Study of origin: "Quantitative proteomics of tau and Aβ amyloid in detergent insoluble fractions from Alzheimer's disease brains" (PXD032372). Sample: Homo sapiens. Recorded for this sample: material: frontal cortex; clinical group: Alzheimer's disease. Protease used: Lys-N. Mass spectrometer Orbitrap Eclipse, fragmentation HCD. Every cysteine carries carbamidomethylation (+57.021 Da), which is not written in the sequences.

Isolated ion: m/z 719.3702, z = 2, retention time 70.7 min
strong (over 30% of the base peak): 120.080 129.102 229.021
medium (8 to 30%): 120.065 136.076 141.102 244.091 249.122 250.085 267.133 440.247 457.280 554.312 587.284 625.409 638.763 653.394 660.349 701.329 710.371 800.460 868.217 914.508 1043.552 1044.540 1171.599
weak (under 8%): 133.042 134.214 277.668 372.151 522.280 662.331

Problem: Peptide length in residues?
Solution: Number of residues: 12.

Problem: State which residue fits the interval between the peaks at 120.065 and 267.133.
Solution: The residue mass of phenylalanine (F) is 147.068, which matches the gap of 147.068.

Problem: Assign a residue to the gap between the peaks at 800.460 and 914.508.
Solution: Gap 114.048: asparagine (N), residue mass 114.043.

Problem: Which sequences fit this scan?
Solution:
1) KTLNPVFNEQFT, probability 0.99

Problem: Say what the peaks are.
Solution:
120.065: y_1
120.080: F immonium
244.091: int NE
249.122: y_2-H2O
267.133: y_2
372.151: int NEQ
440.247: b_4-NH3
457.280: b_4
522.280: b_9^2+
587.284: int PVFNE
653.394: b_6
710.371: parent-H2O^2+
800.460: b_7
914.508: b_8
1043.552: b_9
1171.599: b_10

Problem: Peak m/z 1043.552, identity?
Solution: m/z 1043.552 is assigned as b_9, that is, the first 9 residues (KTLNPVFNE), charge 1+.

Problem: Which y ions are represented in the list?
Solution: y1 and y2.

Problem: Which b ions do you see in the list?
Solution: b4, b6, b7, b8, b9 and b10.